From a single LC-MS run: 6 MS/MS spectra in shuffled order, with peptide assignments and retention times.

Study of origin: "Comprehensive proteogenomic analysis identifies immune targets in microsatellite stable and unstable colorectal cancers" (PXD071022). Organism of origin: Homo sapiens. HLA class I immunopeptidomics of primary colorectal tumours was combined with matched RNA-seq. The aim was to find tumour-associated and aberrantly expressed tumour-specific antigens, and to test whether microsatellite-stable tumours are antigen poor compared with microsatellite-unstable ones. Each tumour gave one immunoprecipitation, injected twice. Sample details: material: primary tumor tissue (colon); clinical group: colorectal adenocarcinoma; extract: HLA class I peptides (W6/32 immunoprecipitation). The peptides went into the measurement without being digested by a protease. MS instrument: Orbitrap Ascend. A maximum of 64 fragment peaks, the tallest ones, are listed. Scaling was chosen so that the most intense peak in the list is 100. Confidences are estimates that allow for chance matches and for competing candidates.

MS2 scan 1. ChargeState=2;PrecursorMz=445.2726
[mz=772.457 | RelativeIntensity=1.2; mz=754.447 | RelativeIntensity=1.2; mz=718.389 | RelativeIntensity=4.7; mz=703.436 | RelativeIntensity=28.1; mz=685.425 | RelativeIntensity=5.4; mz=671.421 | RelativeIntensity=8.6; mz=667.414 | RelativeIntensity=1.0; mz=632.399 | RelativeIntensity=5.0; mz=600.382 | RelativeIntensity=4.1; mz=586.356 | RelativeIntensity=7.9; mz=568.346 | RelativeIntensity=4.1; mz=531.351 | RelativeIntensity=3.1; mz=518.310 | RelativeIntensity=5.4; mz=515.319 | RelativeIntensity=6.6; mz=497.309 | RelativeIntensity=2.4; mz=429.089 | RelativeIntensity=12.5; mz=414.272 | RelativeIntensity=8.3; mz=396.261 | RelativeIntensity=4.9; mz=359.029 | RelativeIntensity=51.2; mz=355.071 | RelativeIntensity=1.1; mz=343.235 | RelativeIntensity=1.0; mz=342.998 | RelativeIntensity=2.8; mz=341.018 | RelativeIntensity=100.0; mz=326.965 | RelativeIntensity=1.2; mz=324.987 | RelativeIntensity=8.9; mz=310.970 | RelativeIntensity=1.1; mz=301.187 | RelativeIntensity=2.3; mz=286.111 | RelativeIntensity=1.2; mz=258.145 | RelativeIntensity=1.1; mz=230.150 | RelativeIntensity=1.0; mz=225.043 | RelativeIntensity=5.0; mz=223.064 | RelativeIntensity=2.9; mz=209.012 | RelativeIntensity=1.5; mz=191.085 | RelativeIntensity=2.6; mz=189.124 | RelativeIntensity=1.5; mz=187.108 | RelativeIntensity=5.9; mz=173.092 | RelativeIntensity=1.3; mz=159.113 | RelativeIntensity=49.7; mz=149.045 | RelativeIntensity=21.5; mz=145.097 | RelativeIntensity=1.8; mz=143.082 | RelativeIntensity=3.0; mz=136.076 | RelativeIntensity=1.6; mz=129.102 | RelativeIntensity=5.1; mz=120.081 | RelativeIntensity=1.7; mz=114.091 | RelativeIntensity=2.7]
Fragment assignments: 189.124: y2 +AV | 531.351: y5 +KLT | 632.399: y6 +T | 703.436: y7 +A | 187.108: b2 +SV | 258.145: b3 +A | 772.457: b8 | 685.425: y7-H2O | 754.447: b8-H2O | 159.113: a2 | 230.150: a3 | 301.187: int. ATK | 343.235: int. TKL | 414.272: int. ATKL
Plausible peptides:
  SVATKLTAV 0.99
Elution time: 48.9 minutes

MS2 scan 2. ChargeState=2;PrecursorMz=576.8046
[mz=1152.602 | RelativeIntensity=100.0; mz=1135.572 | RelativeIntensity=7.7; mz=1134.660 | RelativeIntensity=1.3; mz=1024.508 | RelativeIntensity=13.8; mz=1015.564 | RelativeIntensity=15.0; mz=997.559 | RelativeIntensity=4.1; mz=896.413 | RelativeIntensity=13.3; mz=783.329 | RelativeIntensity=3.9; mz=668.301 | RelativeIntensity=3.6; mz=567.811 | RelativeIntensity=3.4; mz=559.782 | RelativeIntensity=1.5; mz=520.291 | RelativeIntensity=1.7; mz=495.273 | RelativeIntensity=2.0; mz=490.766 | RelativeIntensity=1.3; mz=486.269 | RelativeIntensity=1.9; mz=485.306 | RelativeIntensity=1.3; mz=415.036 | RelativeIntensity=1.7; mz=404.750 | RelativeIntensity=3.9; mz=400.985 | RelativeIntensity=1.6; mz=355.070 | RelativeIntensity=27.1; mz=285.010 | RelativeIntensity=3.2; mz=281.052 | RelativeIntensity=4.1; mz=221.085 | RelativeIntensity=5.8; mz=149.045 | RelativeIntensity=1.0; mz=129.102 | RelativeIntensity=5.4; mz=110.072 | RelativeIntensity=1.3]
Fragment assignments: 668.301: y5 | 783.329: y6 +D | 896.413: y7 +I | 1024.508: y8 +K | 485.306: b4 | 486.269: b8^2 | 1152.602: p
Plausible peptides:
  KKIDQSRDY 0.99
Elution time: 13.3 minutes

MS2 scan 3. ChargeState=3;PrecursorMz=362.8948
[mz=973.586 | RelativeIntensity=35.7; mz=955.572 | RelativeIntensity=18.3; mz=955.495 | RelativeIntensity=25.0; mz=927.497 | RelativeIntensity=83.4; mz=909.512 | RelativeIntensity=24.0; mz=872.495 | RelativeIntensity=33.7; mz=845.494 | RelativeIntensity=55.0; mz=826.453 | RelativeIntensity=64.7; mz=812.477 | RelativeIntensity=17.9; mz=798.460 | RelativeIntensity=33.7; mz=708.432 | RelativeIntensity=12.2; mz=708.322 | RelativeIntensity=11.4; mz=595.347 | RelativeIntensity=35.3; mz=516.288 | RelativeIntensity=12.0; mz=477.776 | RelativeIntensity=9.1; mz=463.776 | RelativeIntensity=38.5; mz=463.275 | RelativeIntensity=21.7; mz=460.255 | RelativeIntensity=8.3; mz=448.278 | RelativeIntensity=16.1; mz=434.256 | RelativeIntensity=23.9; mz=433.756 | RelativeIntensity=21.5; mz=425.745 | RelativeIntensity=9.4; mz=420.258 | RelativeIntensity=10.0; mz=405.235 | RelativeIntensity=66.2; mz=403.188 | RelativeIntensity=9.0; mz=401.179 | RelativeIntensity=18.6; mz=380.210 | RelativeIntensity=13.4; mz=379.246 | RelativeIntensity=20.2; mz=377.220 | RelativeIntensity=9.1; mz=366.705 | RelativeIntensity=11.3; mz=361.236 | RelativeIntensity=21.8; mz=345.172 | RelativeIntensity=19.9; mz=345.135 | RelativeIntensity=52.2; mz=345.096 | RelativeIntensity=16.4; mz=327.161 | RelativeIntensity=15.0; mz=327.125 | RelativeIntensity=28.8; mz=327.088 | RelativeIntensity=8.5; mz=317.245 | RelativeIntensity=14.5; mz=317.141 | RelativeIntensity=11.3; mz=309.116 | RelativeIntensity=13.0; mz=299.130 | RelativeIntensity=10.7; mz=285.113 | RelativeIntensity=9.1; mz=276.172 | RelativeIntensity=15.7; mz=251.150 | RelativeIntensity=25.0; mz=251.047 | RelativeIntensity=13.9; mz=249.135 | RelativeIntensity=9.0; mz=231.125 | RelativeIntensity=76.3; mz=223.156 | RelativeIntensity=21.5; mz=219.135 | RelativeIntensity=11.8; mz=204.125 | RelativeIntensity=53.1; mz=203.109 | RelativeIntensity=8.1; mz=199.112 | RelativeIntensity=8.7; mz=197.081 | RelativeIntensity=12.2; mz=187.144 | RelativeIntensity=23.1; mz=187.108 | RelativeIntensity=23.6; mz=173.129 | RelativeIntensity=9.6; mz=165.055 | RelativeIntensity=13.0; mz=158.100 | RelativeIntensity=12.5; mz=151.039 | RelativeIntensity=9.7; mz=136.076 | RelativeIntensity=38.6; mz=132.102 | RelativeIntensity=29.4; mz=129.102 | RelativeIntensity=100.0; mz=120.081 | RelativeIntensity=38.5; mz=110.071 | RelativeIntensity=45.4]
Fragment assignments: 132.102: y1 +L | 219.135: y2 +S | 448.278: y4 +KT | 595.347: y5 +F | 708.432: y6 +I | 845.494: y7 +H | 973.586: y8 +K | 379.246: b3 +LKH | 955.572: b8 | 361.236: b3-H2O | 377.220: int. FKT | 110.071: imm(H) | 120.081: imm(F)
Plausible peptides:
  LKHIFKTSL 0.99
Elution time: 49.5 minutes

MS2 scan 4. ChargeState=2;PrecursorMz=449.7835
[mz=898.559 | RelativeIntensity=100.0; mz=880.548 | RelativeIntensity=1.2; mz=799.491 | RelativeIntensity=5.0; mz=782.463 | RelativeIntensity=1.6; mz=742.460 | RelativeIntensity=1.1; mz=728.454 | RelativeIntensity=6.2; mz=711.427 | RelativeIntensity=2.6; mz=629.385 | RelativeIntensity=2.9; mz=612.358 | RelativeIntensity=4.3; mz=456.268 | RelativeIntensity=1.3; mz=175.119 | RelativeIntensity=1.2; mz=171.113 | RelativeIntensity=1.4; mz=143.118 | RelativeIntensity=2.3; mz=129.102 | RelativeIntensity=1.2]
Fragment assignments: 175.119: y1 +R | 629.385: y6 | 728.454: y7 +V | 799.491: y8 +A | 171.113: b2 +VA | 456.268: y4-NH3 | 612.358: y6-NH3 | 711.427: y7-NH3 | 782.463: y8-NH3 | 143.118: a2 | 898.559: p
Plausible peptides:
  VAVGVARAR 0.99
Elution time: 20.8 minutes

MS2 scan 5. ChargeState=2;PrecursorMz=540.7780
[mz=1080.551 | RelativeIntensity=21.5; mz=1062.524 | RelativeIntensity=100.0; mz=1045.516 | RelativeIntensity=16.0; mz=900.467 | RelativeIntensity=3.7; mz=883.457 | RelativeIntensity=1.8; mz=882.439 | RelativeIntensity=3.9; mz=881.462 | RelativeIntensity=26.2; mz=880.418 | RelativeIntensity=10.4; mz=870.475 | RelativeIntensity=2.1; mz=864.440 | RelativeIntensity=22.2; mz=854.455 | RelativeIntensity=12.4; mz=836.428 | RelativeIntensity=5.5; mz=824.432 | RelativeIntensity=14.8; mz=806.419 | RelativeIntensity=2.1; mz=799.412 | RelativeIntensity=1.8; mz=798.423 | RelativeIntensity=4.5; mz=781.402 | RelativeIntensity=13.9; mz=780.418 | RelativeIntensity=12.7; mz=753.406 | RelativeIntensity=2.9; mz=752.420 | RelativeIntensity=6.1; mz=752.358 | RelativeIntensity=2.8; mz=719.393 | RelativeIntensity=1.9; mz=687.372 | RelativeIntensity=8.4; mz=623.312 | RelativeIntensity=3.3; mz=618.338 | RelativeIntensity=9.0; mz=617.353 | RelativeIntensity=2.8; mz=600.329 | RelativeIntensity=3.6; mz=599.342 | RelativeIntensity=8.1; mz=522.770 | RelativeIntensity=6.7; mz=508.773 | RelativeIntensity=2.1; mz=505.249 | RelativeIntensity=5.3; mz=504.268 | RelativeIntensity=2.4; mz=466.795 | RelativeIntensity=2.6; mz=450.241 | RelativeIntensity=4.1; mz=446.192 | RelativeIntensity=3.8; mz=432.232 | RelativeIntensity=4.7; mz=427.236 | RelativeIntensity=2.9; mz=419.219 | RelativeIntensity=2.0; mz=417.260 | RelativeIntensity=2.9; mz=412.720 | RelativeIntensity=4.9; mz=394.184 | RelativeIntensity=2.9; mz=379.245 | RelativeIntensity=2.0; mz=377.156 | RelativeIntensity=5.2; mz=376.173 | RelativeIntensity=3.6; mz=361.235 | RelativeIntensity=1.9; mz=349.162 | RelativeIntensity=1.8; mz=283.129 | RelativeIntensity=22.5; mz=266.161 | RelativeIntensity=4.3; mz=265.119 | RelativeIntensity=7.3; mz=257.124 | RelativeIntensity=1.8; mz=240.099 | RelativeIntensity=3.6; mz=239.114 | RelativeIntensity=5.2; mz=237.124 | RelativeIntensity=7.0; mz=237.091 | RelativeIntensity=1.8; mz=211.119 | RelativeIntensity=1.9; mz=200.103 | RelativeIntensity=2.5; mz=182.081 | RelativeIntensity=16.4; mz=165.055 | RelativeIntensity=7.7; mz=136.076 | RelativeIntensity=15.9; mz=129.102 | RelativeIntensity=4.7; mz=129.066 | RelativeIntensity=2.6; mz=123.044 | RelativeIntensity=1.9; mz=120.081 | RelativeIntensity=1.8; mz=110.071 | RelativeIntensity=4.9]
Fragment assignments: 182.081: y1 +Y | 283.129: y2 +T | 446.192: y3 +Y | 687.372: y5 +KI | 824.432: y6 +H | 412.720: y6^2 | 257.124: b2 +QQ | 394.184: b3 +H | 798.423: b6 +KIY | 450.241: b7^2 +T | 265.119: y2-H2O | 806.419: y6-H2O | 239.114: b2-H2O | 240.099: b2-NH3 | 376.173: b3-H2O | 377.156: b3-NH3 | 504.268: b4-H2O | 505.249: b4-NH3 | 617.353: b5-H2O | 618.338: b5-NH3 | 780.418: b6-H2O | 781.402: b6-NH3 | 881.462: b7-H2O | 882.439: b7-NH3 | 1080.551: p | 266.161: int. HK | 379.245: int. HKI | 110.071: imm(H) | 136.076: imm(Y)
Plausible peptides:
  QQHKIYTY 0.99
Elution time: 31.6 minutes

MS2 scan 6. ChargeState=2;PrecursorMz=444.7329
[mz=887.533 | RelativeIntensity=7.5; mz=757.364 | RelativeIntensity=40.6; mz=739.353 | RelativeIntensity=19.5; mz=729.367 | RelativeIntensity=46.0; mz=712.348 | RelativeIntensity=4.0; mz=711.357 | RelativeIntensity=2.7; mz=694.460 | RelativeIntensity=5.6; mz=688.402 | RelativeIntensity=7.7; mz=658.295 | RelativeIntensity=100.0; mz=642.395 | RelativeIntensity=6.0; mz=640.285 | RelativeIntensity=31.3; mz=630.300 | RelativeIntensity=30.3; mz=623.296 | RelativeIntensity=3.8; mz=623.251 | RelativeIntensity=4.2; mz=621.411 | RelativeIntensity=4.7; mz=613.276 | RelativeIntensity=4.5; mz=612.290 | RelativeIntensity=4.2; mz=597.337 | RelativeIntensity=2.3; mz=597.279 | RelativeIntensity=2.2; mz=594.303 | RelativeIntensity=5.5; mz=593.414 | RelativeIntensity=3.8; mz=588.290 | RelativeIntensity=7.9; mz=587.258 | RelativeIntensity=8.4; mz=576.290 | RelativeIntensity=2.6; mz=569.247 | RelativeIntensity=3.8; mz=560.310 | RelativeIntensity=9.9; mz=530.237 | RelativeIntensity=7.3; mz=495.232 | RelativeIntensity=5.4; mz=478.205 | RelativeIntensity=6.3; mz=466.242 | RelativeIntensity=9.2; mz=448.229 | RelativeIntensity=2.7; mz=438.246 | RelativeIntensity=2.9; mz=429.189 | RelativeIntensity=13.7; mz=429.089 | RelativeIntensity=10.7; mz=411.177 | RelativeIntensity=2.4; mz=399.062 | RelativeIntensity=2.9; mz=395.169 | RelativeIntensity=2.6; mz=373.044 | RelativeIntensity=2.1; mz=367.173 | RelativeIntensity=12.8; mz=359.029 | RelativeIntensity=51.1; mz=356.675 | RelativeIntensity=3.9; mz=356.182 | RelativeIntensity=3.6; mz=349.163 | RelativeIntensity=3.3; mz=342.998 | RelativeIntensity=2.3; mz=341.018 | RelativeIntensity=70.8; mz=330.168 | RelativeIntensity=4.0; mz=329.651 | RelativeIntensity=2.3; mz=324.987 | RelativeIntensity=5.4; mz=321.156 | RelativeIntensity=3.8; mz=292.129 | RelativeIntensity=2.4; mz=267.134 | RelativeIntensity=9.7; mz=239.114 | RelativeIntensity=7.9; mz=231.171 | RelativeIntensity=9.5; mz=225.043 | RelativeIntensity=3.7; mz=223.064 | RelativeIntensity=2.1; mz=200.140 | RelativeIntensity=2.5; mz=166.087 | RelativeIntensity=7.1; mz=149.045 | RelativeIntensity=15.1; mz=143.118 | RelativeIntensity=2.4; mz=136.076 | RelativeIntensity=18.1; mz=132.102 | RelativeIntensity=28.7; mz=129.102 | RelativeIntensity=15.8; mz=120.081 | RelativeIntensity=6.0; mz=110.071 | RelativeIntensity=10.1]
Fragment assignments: 132.102: y1 +L | 231.171: y2 +V | 597.337: y6 | 292.129: b2 +YQ | 429.189: b3 +H | 530.237: b4 +T | 587.258: b5 +G | 658.295: b6 +A | 329.651: b6^2 | 757.364: b7 +V | 411.177: b3-H2O | 569.247: b5-H2O | 640.285: b6-H2O | 739.353: b7-H2O | 630.300: a6 | 729.367: a7 | 239.114: int. HT | 349.163: int. QHT-H2O | 367.173: int. QHT | 110.071: imm(H) | 136.076: imm(Y)
Plausible peptides:
  YQHTGAVL 0.99
Elution time: 37.8 minutes